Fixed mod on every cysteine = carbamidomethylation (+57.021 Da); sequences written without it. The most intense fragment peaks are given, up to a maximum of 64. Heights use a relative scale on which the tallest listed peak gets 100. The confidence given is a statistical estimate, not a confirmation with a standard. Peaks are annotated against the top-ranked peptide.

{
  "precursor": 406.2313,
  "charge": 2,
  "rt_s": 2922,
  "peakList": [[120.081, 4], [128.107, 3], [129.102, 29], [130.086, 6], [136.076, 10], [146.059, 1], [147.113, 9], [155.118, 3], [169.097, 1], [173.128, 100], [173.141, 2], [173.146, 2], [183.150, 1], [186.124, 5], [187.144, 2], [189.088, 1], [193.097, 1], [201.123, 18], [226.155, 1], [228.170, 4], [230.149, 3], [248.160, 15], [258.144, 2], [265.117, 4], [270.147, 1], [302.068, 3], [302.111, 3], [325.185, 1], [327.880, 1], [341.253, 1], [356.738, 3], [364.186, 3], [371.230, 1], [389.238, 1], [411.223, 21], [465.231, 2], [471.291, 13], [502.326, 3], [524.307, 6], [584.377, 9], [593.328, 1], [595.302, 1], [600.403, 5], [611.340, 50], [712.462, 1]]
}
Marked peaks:
129.102	y1-H2O
130.086	y1-NH3
136.076	imm. Y
147.113	y1
173.128	a2
201.123	b2
230.149	y2-H2O
248.160	y2
265.117	internal-YT
270.147	b3-H2O
364.186	internal-SIY
411.223	y3
465.231	internal-SIYT
524.307	y4
593.328	y5-H2O
611.340	y5
What it could be:
* SLSIYTK | 99%
Molecular formula: C37H62N8O12 | Monoisotopic mass: 810.4487 Da | Explained intensity: 78% | Backbone bonds with an ion: 5 of 6 | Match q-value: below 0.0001 | Observed mass: 810.448 Da | Stretches of unproven order: S1-L2

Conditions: Experimental condition: organism: Liquorilactobacillus hordei; strain: TMW 1.1822; material: whole culture cells; treatment: none (single culture); time: 10 hour; medium: water kefir medium. The peptides come from proteins digested with trypsin. The fragmentation method was HCD, and the measurements were made on Q Exactive HF.